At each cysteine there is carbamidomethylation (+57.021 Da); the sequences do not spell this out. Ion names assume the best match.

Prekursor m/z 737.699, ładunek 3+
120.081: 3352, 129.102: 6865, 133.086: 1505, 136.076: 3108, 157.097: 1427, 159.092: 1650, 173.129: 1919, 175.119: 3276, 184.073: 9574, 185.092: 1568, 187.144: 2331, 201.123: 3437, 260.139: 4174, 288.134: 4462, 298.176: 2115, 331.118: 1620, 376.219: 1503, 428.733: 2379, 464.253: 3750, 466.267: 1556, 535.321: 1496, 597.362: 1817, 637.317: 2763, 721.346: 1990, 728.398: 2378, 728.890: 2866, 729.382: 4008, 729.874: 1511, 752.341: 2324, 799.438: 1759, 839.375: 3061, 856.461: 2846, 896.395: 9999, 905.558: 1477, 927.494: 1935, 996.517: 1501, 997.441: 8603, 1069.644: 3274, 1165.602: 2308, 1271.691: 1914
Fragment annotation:
y4	376.219
y7 +SSS	637.317
y8 +D	752.341
y9 +S	839.375
y10 +G	896.395
y11 +T	997.441
b3 +TPV	298.176
b6 +SVL	597.362
b7 +M	728.398
b8 +A	799.438
b9 +G	856.461
b10 +A	927.494
y1-18	129.102
y2-17	201.123
b5-18	466.267
b11-18	996.517
Peptide matches:
1) TPVSVLMAGASSLTGSDSSSTGAK - very likely, 95%
Elemental formula: C90H155N25O37S
Monoisotopic mass: 2210.0736 Da
Backbone bonds with an ion: 12 of 23
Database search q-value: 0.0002
Taxon: Phaffia rhodozyma
Observed mass: 2210.075 Da
Order taken from the database: T1-V3, S4-L6, S11-L13, T21-K24

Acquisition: In terms of species, the sample is from Phaffia rhodozyma. Experimental condition: strain: CBS 6938; genotype: wild type; material: cells; time: 12 h culture; extract: K-ε-GG ubiquitin remnant peptide enrichment. Protease used: trypsin. Acquisition: HCD on Q Exactive HF-X.